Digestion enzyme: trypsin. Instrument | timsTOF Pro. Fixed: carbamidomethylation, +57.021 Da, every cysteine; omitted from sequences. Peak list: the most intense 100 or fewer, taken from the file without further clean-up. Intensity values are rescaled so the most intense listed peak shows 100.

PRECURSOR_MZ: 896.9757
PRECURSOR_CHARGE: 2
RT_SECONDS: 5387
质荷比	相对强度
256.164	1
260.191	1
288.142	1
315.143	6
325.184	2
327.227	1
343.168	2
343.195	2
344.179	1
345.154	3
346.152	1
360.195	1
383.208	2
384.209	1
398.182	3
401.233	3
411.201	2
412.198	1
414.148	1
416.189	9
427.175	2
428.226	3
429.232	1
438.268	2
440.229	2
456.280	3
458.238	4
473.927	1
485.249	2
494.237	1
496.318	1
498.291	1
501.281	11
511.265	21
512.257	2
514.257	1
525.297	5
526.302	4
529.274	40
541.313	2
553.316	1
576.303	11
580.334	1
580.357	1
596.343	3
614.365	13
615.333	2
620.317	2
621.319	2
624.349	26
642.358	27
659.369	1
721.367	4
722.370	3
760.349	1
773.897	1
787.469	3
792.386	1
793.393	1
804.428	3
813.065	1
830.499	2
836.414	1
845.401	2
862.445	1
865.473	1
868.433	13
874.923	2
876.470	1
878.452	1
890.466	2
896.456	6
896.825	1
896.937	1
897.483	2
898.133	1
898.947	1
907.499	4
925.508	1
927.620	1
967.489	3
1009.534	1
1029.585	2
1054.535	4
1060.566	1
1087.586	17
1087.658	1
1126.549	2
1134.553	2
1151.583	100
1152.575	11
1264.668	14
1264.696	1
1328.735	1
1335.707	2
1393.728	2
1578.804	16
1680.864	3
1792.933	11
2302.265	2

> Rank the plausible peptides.
ITWGALPSVFTM[Oxidation]IGQR [very high, 99%]

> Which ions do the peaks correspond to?
- y10, 1151.583
- b5, 529.274
- b6, 642.358
- b6-H2O, 624.349
- b5-H2O, 511.265
- y10-CH4SO, 1087.586
- y14, 1578.804
- y11, 1264.668
- a6, 614.365
- y7, 868.433
- p, 1792.933
- a5, 501.281
- int. TWGA, 416.189
- int. WGA, 315.143
- b4, 458.238
- y9, 1054.535
- y6, 721.367
- b9-H2O, 907.499
- int. TWG, 345.154
- y7-CH4SO, 804.428
- y8, 967.489
- y6 13C, 722.370
- int. WGAL, 428.226
- b4-H2O, 440.229
- b3-H2O, 383.208
- y5, 620.317
- y12, 1335.707
- y3-NH3, 343.168
- y10-NH3, 1134.553
- y5 13C, 621.319
- y13-CH4SO, 1328.735
- y3, 360.195
- b3-H2O 13C, 384.209
- b9, 925.508
- int. WGAL 13C, 429.232